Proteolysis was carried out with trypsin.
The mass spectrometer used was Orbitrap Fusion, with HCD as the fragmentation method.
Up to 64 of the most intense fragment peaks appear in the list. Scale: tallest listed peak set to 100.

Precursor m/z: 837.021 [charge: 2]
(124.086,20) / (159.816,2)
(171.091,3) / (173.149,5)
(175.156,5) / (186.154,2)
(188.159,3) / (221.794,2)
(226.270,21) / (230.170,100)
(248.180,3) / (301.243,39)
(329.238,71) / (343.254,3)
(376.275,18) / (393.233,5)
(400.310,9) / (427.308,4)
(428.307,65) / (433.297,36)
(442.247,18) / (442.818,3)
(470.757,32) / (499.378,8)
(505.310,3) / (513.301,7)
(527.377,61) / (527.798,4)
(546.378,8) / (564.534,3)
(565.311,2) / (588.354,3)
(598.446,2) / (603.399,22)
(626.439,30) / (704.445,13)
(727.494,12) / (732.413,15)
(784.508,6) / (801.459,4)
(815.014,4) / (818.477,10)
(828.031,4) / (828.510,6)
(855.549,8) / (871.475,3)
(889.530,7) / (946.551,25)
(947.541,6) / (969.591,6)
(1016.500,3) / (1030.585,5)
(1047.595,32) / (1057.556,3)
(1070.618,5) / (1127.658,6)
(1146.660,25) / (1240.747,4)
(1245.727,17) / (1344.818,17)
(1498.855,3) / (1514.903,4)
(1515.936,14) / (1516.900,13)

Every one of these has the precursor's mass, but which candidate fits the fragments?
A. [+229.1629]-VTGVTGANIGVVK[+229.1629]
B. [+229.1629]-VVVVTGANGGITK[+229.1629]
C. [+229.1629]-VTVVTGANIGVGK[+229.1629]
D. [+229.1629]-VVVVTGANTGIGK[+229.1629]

Candidate D, [+229.1629]-VVVVTGANTGIGK[+229.1629]. The b and y ion matches total 3 for A, 16 for B, 5 for C and 21 for D.

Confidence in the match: 99%
Explained peaks: cleaved tag 230.17, a1 301.24, b1 329.24, y1 376.28, a2 400.31, b2 428.31, y2 433.30, a3 499.38, b3 527.38, y3 546.38, a4 598.45, y4 603.40, b4 626.44, y5 704.45, b5 727.49, b6 784.51, y6-NH3 801.46, prec-NH3²⁺ 828.51, b7 855.55, y7 889.53, y8 946.55, b8 969.59, y9-NH3 1030.59, y9 1047.60, b10 1127.66, y10 1146.66, b11 1240.75, y11 1245.73, y12 1344.82